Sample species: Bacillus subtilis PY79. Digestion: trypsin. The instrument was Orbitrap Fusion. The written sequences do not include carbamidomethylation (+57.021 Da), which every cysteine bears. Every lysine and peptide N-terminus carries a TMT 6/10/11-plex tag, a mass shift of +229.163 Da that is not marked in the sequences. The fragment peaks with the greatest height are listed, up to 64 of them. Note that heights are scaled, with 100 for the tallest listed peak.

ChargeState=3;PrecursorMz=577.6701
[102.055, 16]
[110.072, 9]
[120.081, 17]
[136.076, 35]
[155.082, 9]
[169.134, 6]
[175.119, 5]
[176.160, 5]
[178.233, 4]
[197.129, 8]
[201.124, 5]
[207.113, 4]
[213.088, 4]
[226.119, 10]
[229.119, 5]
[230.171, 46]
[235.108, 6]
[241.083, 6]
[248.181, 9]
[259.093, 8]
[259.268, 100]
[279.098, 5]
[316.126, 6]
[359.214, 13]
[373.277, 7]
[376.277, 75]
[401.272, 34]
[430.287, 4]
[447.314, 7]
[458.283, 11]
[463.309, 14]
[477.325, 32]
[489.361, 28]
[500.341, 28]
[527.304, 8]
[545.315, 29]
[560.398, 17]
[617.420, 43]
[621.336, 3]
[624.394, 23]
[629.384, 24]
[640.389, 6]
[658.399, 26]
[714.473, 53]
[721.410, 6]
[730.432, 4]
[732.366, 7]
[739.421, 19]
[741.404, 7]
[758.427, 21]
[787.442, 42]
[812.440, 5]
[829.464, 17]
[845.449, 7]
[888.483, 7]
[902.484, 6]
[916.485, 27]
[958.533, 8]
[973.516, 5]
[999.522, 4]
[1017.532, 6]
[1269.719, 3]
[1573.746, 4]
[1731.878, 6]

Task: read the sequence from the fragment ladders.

The precursor has m/z 577.6701 and charge 3+, which gives a neutral mass of 1729.988 Da.

Start at 19.018 (water plus a proton) and follow the y series from the C-terminus:
y1 376.277: +357.259 = K(+229.16)
y2 489.361: +113.084 = L/I
y3 560.398: +71.037 = A
y4 617.420: +57.022 = G
y5 714.473: +97.053 = P
Interval from the last y ion to the full peptide (MH+): 1016.52 = an unresolved gap

b series, reading in from the N-terminus, initial value a proton (1.007):
b1 359.214: +358.207 = E with the terminal +229.16
b2 458.283: +99.069 = V
b3 545.315: +87.032 = S
b4 658.399: +113.084 = L/I
b5 787.442: +129.043 = E
b6 916.485: +129.043 = E
b7 1017.532: +101.047 = T

Matched peptide: EVSLEETPGALK. Calculated mass: 1729.987 Da. Caveat: nothing in these steps tells L from I.

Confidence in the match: 0.99
Assignments: 376.277: y1, 489.361: y2, 560.398: y3, 617.420: y4, 714.473: y5, 359.214: b1, 458.283: b2, 545.315: b3, 658.399: b4, 787.442: b5, 916.485: b6, 1017.532: b7, 527.304: b3-H2O, 640.389: b4-H2O, 999.522: b7-H2O, 430.287: a2, 226.119: int PGA, 102.055: imm(E), 230.171: tag ion